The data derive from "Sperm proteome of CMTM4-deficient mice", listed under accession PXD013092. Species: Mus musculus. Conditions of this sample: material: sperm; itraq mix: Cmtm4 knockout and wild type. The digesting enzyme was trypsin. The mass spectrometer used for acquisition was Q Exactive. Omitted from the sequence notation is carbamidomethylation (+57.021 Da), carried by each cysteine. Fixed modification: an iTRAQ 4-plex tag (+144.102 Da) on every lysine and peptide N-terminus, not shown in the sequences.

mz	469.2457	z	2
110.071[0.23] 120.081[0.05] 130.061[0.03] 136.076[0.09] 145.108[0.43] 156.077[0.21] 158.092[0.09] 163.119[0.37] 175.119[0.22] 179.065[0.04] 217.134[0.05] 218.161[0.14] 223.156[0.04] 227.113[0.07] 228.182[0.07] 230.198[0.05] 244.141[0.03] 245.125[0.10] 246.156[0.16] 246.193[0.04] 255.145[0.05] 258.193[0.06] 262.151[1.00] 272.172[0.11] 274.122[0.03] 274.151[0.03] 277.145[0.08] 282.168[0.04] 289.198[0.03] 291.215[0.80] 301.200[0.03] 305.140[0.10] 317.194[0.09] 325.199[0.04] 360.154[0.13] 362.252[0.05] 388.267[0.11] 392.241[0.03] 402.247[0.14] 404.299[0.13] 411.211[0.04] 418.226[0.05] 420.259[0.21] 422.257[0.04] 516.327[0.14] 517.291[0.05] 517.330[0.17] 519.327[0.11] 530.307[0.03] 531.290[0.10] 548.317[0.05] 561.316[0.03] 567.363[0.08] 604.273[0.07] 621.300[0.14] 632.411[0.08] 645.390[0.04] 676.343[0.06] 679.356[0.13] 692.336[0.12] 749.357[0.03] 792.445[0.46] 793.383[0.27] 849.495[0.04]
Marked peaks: 175.12: y1, 262.15: y2, 621.30: y5, 692.34: y6, 246.16: b1, 317.19: b2, 561.32: b4, 676.34: b5, 158.09: y1-17, 244.14: y2-18, 245.13: y2-17, 360.15: y3-17, 604.27: y5-17, 218.16: a1, 289.20: a2, 120.08: imm F, 145.11: tag ion
ID: TAPFDSR (firm)
Mods: only the fixed ones; Calculated monoisotopic mass: 936.4787 Da; Error: -2.0 ppm; Intensity explained: 36%; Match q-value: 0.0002; Taxon: Mus musculus; Observed mass: 936.477 Da